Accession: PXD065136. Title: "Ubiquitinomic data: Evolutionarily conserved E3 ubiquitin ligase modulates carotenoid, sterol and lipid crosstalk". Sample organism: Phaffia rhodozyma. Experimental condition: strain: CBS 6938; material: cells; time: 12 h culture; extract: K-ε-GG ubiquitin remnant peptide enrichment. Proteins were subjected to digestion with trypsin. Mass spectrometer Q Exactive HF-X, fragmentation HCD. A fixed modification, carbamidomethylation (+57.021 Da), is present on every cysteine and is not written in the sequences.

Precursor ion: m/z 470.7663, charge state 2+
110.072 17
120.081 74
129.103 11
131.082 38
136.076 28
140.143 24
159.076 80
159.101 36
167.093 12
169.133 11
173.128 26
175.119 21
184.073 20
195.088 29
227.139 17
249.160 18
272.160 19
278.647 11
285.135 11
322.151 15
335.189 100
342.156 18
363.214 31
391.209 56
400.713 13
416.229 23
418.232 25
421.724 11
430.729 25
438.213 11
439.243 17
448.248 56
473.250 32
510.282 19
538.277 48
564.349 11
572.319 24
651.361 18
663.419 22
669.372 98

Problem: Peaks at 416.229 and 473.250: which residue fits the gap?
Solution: That is a gap of 57.021, so it matches glycine (G) (residue mass 57.021).

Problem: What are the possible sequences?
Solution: {"SALPVGHFL": "99%"}

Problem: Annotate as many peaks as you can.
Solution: immonium H 110.072, immonium F 120.081, a2 131.082, b2 159.076, internal GH-CO 167.093, internal GH 195.088, b3 272.160, internal HF 285.135, y6 2+ 335.189, internal GHF 342.156, internal PVGH 391.209, y3 416.229, y4 473.250, internal PVGHF 538.277, y5 572.319, y6 669.372

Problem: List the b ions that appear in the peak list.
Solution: b2 and b3.

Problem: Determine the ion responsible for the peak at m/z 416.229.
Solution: For m/z 416.229, the assignment is y3: the last 3 residues (HFL), charge 1+.

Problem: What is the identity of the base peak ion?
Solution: The ion y6 2+ gives the peak at m/z 335.189; it corresponds to the last 6 residues (PVGHFL), charge 2+.